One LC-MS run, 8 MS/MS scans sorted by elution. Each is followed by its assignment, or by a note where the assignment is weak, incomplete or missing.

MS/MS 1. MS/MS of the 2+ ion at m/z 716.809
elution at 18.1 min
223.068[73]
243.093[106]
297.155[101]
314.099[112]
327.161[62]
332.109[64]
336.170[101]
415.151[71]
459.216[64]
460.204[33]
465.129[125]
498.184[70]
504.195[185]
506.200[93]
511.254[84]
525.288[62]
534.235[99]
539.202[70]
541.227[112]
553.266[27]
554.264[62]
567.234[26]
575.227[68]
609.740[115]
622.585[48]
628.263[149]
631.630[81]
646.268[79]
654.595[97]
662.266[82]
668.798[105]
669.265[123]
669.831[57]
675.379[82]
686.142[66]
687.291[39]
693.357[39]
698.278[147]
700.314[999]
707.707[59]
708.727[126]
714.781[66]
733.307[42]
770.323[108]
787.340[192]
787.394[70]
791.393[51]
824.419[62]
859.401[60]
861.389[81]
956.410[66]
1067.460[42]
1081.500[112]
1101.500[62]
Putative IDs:
  SEDTAAASPPASAEE: 85%
Share of listed intensity explained: 40%
Bond coverage: 6 of 14
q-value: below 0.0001
Measured neutral mass: 1431.603 Da
Termini: one end was not made by the enzyme
Fragment matches: 506.200 = y5; 700.314 = y7; 787.340 = y8; 1101.500 = y12; 332.109 = b3; 504.195 = b5; 575.227 = b6; 646.268 = b7; 733.307 = b8; 314.099 = b3-18; 415.151 = b4-18; 628.263 = b7-18; 1067.460 = b12-18

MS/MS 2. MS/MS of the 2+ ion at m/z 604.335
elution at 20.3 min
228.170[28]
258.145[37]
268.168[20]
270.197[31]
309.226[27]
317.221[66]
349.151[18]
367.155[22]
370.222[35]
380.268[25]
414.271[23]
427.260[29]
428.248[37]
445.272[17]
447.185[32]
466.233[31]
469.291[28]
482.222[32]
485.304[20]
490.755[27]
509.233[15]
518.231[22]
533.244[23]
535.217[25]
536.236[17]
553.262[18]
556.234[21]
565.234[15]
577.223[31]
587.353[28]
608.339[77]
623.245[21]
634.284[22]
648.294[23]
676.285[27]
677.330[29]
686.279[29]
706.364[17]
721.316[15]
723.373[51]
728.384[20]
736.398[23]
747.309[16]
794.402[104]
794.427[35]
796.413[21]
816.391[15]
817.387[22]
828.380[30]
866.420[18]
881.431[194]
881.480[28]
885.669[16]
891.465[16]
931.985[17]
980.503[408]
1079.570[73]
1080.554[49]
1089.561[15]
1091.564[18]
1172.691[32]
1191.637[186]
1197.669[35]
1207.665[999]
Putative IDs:
  KVVSADYQGLK: 99%
Share of listed intensity explained: 64%
Bond coverage: 8 of 10
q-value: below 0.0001
Measured neutral mass: 1206.655 Da
Termini: one end was not made by the enzyme
Fragment matches: 317.221 = y3; 445.272 = y4; 608.339 = y5; 723.373 = y6; 794.402 = y7; 881.431 = y8; 980.503 = y9; 490.755 = y9(2+); 1079.570 = y10; 228.170 = b2; 414.271 = b4; 485.304 = b5; 891.465 = b8; 428.248 = y4-17; 309.226 = b3-18; 466.233 = b9-17(2+); 1207.665 = p; 258.145 = internal-VSA; 349.151 = internal-YQG

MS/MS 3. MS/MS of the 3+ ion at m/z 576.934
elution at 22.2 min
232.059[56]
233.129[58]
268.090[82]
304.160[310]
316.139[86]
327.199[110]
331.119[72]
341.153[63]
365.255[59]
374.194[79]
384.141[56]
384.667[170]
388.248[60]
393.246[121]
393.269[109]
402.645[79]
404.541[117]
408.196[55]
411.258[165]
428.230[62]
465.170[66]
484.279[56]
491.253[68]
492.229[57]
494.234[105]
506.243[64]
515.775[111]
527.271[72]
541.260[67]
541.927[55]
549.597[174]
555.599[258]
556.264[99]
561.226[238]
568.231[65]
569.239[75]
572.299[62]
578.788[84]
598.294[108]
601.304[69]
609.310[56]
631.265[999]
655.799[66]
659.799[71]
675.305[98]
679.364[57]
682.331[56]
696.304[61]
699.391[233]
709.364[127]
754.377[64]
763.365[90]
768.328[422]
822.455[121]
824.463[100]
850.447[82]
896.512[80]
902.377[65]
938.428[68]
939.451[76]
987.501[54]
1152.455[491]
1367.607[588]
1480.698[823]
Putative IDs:
  TM(+15.99)LGDTGVAVHPDDER: 99%
Share of listed intensity explained: 48%
Bond coverage: 8 of 15
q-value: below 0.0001
Measured neutral mass: 1727.780 Da
Termini: one end was not made by the enzyme
Fragment matches: 304.160 = y2; 631.265 = y5; 316.139 = y5(2+); 768.328 = y6; 384.667 = y6(2+); 938.428 = y8; 1367.607 = y13; 1480.698 = y14; 494.234 = y14(3+); 598.294 = b12(2+); 655.799 = b13(2+); 675.305 = y13-18(2+); 555.599 = p-64(3+); 327.199 = internal-GVAV; 465.170 = internal-HPDD

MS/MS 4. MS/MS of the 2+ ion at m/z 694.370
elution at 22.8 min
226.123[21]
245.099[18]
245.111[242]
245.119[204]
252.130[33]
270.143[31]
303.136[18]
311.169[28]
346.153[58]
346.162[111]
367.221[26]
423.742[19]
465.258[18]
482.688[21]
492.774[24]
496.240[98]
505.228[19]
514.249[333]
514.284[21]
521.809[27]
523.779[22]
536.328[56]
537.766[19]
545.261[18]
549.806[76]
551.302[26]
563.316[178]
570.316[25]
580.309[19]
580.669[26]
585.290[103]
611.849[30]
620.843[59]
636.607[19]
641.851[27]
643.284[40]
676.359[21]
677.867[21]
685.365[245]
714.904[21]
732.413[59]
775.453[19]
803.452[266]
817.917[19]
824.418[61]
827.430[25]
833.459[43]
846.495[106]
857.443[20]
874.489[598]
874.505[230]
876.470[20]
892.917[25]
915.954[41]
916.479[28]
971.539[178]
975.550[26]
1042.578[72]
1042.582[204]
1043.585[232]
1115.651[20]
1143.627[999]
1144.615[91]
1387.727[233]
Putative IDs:
  GPRPGVPAAAPATPE: 99%
Share of listed intensity explained: 67%
Bond coverage: 9 of 14
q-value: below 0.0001
Measured neutral mass: 1386.725 Da
Termini: one end was not made by the enzyme
Fragment matches: 245.111 = y2; 346.162 = y3; 514.249 = y5; 585.290 = y6; 824.418 = y9; 465.258 = b5; 732.413 = b8; 803.452 = b9; 874.489 = b10; 971.539 = b11; 1042.578 = b12; 1143.627 = b13; 620.843 = b14(2+); 496.240 = y5-18; 563.316 = b13-18(2+); 611.849 = b14-18(2+); 775.453 = a9; 846.495 = a10; 685.365 = p-18(2+); 1387.727 = p; 270.143 = internal-PAT; 311.169 = internal-PAAA

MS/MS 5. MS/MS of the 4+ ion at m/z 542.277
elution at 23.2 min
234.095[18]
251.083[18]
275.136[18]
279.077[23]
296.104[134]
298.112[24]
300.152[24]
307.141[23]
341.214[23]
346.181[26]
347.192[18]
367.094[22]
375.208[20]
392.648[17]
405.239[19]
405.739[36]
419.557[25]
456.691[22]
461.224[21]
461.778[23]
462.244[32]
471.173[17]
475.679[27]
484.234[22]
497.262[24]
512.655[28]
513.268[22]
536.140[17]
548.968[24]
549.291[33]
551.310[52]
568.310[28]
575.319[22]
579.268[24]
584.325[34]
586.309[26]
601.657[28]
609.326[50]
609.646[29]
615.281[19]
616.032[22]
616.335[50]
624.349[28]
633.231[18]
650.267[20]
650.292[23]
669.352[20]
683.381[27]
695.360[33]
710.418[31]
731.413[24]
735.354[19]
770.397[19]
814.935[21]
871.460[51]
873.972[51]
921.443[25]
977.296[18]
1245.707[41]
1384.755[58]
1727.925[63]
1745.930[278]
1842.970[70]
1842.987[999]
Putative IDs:
  C(+57.02)YPTENRPPEIVPGRPQR: 65%
Measured neutral mass: 2165.079 Da
Fragment matches: 710.418 = y6; 405.239 = y7(2+); 461.778 = y8(2+); 1245.707 = y11; 548.968 = y14(3+); 1745.930 = y15; 1842.987 = y16; 669.352 = y17(3+); 347.192 = y6-17(2+); 1384.755 = y12-17; 1727.925 = y15-18; 633.231 = b5-18; 296.104 = a2

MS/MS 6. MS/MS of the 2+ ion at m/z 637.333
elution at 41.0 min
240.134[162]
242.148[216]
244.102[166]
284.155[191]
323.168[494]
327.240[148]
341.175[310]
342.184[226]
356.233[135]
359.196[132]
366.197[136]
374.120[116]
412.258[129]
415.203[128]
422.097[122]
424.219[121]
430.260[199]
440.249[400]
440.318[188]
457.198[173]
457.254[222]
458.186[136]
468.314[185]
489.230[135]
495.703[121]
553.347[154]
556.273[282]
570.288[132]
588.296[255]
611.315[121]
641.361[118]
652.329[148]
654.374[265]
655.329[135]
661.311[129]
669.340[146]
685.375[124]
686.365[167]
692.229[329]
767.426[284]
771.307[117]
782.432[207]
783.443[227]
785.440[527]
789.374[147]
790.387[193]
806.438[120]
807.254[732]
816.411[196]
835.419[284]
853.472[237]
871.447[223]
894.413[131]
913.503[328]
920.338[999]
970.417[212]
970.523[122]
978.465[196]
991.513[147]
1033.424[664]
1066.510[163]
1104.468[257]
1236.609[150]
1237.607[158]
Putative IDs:
  GVTTVLDVGANVE: 85%
Share of listed intensity explained: 21%
Bond coverage: 5 of 12
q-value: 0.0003
Measured neutral mass: 1272.651 Da
Termini: one end was not made by the enzyme
Fragment matches: 489.230 = y5; 588.296 = y6; 816.411 = y8; 359.196 = b4; 686.365 = b7; 785.440 = b8; 913.503 = b10; 570.288 = y6-18; 240.134 = b3-18; 341.175 = b4-18; 440.249 = b5-18; 767.426 = b8-18

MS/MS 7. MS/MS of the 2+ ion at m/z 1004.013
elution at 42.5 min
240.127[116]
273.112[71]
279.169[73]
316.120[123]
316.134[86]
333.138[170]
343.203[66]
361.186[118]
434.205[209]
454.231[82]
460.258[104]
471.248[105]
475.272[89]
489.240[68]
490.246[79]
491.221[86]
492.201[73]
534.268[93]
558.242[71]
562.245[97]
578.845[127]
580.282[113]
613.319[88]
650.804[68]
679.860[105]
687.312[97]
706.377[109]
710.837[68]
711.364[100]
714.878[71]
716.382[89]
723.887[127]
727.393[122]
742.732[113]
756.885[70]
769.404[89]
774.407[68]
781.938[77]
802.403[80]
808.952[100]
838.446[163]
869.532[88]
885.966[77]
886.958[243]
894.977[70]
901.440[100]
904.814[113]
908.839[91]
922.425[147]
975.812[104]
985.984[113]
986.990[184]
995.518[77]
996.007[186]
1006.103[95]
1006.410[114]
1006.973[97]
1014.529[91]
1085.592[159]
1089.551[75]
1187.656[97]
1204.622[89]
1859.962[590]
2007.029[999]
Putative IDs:
  LLDEPPHVLATGGGAFVNAE: 70%
Measured neutral mass: 2006.011 Da
Fragment matches: 333.138 = y3; 922.425 = y10; 471.248 = b4; 802.403 = b7; 1085.592 = b10; 714.878 = b15(2+); 894.977 = b18(2+); 1859.962 = b19; 316.120 = y3-17; 562.245 = y5-17; 711.364 = y15-18(2+); 885.966 = b18-18(2+); 995.518 = p-17(2+); 361.186 = internal-FVN

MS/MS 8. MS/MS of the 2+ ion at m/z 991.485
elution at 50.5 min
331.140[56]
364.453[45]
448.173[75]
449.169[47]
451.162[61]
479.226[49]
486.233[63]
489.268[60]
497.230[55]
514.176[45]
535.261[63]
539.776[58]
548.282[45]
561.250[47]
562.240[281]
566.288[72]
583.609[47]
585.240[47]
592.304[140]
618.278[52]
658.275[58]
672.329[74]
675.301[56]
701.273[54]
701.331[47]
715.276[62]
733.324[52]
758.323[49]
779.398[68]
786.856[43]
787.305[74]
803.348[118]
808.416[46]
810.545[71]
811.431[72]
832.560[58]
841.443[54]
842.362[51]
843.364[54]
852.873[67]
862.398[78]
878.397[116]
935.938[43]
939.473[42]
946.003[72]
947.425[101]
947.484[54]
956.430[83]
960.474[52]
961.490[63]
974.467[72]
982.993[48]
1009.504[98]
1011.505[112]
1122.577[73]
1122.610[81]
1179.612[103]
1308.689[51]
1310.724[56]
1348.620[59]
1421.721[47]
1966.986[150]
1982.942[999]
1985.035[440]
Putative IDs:
  IGC(+57.02)MVNGAGLAM(+15.99)ATMDIIK: 55%
  IGC(+57.02)MVNGAGLAMATM(+15.99)DIIK: 30%
The fragments leave the site open.
Measured neutral mass: 1980.955 Da
Fragment matches (first sequence): 1009.504 = y9; 1122.577 = y10; 1179.612 = y11; 1421.721 = y14; 331.140 = b3; 561.250 = b5; 675.301 = b6; 803.348 = b8; 658.275 = b6-17; 715.276 = b7-17; 842.362 = b9-18; 843.364 = b9-17; 956.430 = b10-17

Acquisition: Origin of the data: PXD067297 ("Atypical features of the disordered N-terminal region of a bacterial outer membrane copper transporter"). Origin (species): Caulobacter vibrioides NA1000. The digesting enzyme was trypsin. What were the spectra measured on? timsTOF Pro.